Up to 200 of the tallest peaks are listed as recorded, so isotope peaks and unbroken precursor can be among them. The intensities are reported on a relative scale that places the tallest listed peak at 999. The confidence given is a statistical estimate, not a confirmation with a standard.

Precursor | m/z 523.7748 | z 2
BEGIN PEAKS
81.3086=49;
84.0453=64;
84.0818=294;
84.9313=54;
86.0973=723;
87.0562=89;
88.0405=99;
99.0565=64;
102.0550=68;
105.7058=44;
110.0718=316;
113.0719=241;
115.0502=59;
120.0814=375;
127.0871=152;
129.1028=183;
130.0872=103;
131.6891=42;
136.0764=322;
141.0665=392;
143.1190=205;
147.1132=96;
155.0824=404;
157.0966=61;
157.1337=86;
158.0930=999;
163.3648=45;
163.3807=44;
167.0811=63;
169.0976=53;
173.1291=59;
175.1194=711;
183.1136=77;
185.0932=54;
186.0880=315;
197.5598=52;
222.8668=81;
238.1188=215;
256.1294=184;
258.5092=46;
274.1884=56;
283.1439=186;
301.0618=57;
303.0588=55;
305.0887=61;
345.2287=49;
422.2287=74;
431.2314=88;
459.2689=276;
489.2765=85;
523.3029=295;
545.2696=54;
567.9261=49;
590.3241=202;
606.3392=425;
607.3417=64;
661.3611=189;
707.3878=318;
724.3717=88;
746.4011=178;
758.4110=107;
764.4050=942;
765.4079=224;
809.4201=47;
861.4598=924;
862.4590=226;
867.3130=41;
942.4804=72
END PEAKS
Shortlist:
#1 NAPGTFNAVR (firm)
PTMs: none | Chemical formula: C45H71N15O14 | Calculated mass: 1045.5305 Da | Precursor mass error: +4.3 ppm
Peak assignments:
y1: 175.12
y2: 274.19
y3: 345.23
y4: 459.27
y5: 606.34
y6: 707.39
y7: 764.41
y8: 861.46
y8^2+: 431.23
b2: 186.09
b3: 283.14
y7-18: 746.40
y8-18^2+: 422.23
a1: 87.06
a2: 158.09
PG-28 internal: 127.09
PG internal: 155.08
AP internal: 169.10
PGT-18 internal: 238.12
PGT internal: 256.13
immonium F: 120.08
y5 M+1: 607.34
y7 M+1: 765.41
y8 M+1: 862.46

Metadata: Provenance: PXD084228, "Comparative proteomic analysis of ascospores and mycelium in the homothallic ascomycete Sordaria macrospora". Sample from Sordaria macrospora. Experimental condition: genotype: wild type; medium: SWG medium. Digested with trypsin. The mass spectrometer used was Q Exactive HF, with HCD as the fragmentation method.